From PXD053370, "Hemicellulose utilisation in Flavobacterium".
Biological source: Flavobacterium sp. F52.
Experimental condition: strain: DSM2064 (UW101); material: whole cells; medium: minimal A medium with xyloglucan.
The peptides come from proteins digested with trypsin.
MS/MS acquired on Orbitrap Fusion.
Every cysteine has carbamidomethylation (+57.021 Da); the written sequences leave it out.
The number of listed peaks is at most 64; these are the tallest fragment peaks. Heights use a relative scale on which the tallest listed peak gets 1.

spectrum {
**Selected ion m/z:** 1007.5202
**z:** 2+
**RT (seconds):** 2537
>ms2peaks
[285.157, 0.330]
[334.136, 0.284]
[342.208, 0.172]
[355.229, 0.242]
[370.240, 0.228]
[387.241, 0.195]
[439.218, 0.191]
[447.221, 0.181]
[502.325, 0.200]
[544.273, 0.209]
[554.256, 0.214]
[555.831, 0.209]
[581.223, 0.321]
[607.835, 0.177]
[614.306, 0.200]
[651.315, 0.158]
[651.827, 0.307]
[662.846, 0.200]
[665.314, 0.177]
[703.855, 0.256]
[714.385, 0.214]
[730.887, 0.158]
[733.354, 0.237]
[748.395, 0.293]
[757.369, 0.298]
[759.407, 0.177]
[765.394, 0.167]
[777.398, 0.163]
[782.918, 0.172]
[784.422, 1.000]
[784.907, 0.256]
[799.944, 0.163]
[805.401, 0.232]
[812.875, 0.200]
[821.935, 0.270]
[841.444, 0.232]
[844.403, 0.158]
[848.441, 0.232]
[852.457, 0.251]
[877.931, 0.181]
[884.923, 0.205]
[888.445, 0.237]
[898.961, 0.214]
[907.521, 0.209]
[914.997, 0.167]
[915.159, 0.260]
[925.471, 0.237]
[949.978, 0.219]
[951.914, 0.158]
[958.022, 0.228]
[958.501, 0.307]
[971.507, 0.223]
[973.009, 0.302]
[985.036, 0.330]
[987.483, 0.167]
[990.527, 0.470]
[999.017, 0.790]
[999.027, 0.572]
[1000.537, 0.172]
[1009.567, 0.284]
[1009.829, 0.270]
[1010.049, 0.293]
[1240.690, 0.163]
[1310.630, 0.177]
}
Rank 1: GEFLPFMIGDKNYELLK
Confidence: 85%
Lower-ranked matches: GEFIPFMIGDKNYELLK (5%)
Molecular formula: C95H144N20O26S
Theoretical neutral mass: 2013.0281 Da
Error: -1.1 ppm
Cleavages seen: 6 of 16
Precursor neutral mass: 2013.026 Da
Peak labels (top candidate): 502.325 -> y4; 907.521 -> y7; 784.422 -> y13++; 334.136 -> b3; 447.221 -> b4; 544.273 -> b5; 877.931 -> b15++; 812.875 -> b14-NH3++; 925.471 -> b16-H2O++; 999.017 -> parent-NH3++